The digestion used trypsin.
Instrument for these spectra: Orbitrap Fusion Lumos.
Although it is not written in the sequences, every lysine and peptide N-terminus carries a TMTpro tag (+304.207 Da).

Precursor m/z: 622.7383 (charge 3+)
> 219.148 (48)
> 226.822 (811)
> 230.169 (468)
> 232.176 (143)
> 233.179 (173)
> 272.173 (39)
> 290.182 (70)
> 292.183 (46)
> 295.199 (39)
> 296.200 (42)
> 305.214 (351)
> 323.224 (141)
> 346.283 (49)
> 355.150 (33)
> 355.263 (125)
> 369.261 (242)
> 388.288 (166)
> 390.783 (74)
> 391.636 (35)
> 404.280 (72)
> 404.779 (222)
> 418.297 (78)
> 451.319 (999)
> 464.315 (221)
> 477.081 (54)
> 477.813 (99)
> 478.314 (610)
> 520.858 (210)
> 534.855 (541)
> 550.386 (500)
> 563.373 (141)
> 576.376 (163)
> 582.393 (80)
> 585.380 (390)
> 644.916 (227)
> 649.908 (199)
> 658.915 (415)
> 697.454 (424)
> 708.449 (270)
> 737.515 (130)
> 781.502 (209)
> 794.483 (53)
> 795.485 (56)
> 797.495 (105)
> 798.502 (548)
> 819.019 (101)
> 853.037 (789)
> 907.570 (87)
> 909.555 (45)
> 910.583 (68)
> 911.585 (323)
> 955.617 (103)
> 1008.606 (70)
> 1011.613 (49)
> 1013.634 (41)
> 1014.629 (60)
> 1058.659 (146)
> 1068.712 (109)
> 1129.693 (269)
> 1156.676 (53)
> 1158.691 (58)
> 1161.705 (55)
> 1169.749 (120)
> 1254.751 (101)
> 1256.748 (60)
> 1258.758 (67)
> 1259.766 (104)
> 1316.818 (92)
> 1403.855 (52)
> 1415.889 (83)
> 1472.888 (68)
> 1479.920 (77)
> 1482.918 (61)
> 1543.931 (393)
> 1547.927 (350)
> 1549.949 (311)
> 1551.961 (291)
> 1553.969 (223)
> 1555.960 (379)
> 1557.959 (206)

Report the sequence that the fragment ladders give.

The precursor sits at m/z 622.7383 with charge 3+, so the neutral mass is 1865.193 Da.

y series from the C-terminal end, starting value H2O + H+ (19.018):
y1 451.319: +432.301 = K(+304.21)
y2 550.386: +99.067 = V
y3 697.454: +147.068 = F
y4 798.502: +101.048 = T
y5 911.585: +113.083 = L/I
y6 1058.659: +147.074 = F
y7 1129.693: +71.034 = A
Subtracting the last y ion from MH+: 736.51 = K(+304.21) with the terminal +304.21

The b-ion series, read from the N-terminus, with a start of 1.007 (one proton):
b1 737.515: +736.508 = K(+304.21) with the terminal +304.21
b3 955.617: +218.102 = a gap (could be A + F, in either order)
b4 1068.712: +113.095 = L/I
b5 1169.749: +101.037 = T
b6 1316.818: +147.069 = F
b7 1415.889: +99.071 = V
Step from the final b ion to the whole peptide (MH+ - H2O): 432.30 = K(+304.21)

Peptide matched to the spectrum: KAFLTFVK, computed mass 1865.196 Da. The ladders do not distinguish L from I.

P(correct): 0.99
Matched peaks: y1 at 451.319 | y2 at 550.386 | y3 at 697.454 | y4 at 798.502 | y5 at 911.585 | y6 at 1058.659 | y7 at 1129.693 | b1 at 737.515 | b1(2+) at 369.261 | b2(2+) at 404.779 | b3 at 955.617 | b3(2+) at 478.314 | b4 at 1068.712 | b4(2+) at 534.855 | b5 at 1169.749 | b5(2+) at 585.380 | b6 at 1316.818 | b6(2+) at 658.915 | b7 at 1415.889 | b7(2+) at 708.449 | b5-18(2+) at 576.376 | b6-18(2+) at 649.908 | cleaved tag at 305.214